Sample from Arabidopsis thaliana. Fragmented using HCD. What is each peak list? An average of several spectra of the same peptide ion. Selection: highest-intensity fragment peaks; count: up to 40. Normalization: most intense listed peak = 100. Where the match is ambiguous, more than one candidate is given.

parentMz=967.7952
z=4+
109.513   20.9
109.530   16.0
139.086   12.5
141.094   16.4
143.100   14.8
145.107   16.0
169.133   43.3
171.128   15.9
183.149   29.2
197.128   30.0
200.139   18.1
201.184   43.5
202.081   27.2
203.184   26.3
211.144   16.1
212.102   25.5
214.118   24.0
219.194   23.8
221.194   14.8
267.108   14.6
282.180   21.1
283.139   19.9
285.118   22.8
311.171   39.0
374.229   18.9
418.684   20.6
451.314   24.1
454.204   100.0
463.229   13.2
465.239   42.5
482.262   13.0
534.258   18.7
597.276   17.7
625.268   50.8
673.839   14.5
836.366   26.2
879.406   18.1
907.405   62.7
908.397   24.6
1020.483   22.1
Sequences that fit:
  [iTRAQ8plex]-C[Carbamidomethyl]C[Carbamidomethyl]PNAIVNLISNPVNSTVPIAAEVFK[iTRAQ8plex]K[iTRAQ8plex] [60%]
  something else [40%]
Peak labels:
- 282.18: internal PIA
- 283.14: internal PNA
- 311.17: internal NPV
- 451.31: y(1)+
- 465.24: b(1)+
- 482.26: internal PIAAE
- 597.28: a(2)+
- 625.27: b(2)+
- 836.37: b(4)+
- 879.41: a(5)+
- 907.41: b(5)+
- 908.40: b(5)+ iso1
- 1020.48: b(6)+